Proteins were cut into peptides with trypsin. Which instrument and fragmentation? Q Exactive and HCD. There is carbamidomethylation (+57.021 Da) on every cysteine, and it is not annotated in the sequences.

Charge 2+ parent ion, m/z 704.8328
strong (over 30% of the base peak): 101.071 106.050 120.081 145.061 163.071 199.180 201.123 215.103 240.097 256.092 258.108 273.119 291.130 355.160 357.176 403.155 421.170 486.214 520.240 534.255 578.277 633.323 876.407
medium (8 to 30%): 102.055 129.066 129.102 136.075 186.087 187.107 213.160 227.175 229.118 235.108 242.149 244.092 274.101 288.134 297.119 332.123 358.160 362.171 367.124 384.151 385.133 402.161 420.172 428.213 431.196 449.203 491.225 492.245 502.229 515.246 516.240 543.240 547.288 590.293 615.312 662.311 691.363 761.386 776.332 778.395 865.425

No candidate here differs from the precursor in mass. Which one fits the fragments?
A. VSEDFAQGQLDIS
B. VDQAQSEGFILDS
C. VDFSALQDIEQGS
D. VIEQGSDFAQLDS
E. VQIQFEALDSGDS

Answer: C
Totals of matched b and y ions: 2 for A, 2 for B, 11 for C, 3 for D and 1 for E.

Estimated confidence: 0.99
Peak annotations:
m/z 106.050: y1
m/z 163.071: y2
m/z 291.130: y3
m/z 420.172: y4
m/z 215.103: b2
m/z 362.171: b3
m/z 449.203: b4
m/z 520.240: b5
m/z 633.323: b6
m/z 761.386: b7
m/z 876.407: b8
m/z 145.061: y2-H2O
m/z 273.119: y3-H2O
m/z 274.101: y3-NH3
m/z 402.161: y4-H2O
m/z 515.246: y5-H2O
m/z 431.196: b4-H2O
m/z 502.229: b5-H2O
m/z 615.312: b6-H2O
m/z 187.107: a2
m/z 492.245: a5
m/z 186.087: internal QG
m/z 201.123: internal DI-CO
m/z 229.118: internal DI
m/z 235.108: internal FS
m/z 240.097: internal EQ-H2O
m/z 242.149: internal LQ
m/z 244.092: internal QD
m/z 258.108: internal EQ
m/z 357.176: internal LQD
m/z 358.160: internal DIE
m/z 421.170: internal DFSA
m/z 428.213: internal ALQD
m/z 101.071: Imm-Q
m/z 102.055: Imm-E
m/z 120.081: Imm-F